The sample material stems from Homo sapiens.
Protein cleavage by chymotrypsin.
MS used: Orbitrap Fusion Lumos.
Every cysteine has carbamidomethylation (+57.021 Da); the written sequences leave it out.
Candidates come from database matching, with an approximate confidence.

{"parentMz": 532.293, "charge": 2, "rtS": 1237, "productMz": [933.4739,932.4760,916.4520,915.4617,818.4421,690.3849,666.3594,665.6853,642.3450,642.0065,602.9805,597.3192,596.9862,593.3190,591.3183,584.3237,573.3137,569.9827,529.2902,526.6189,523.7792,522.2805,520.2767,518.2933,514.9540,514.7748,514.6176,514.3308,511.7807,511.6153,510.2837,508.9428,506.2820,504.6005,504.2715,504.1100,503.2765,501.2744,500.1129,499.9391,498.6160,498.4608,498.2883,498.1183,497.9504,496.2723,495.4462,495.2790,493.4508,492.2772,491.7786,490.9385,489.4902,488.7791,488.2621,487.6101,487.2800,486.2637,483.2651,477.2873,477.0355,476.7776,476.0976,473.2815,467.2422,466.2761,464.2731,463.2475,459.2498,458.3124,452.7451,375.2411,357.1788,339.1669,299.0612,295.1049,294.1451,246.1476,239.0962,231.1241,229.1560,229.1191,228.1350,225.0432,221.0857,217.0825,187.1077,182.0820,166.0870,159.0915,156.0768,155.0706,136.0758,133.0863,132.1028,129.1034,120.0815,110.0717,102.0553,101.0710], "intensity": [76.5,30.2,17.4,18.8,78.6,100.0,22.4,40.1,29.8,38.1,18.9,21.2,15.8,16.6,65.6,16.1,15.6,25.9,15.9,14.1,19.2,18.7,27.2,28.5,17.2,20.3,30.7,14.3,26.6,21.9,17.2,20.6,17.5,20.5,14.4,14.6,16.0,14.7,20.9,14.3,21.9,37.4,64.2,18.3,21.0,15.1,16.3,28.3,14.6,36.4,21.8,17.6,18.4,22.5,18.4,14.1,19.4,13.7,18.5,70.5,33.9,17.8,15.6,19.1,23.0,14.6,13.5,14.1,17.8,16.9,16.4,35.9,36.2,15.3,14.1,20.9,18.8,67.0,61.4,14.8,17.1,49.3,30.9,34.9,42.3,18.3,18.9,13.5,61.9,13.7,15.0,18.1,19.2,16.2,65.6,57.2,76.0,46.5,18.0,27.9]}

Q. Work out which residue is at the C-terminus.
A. Leucine or isoleucine [L/I].

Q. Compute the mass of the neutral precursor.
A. First m/z − 1.00728, then × 2: 1062.571 Da.

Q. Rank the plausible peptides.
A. KFVSEVQNL
Confidence in the match: high, 99%

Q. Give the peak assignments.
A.
101.0710	imm(Q)
102.0553	imm(E)
120.0815	imm(F)
132.1028	y1
228.1350	y2-18
229.1191	y2-17
246.1476	y2
357.1788	y3-17
375.2411	b3
473.2815	y4
523.7792	precursor-17(2+)
573.3137	b5-18
591.3183	b5
690.3849	b6
818.4421	b7
915.4617	b8-17
932.4760	b8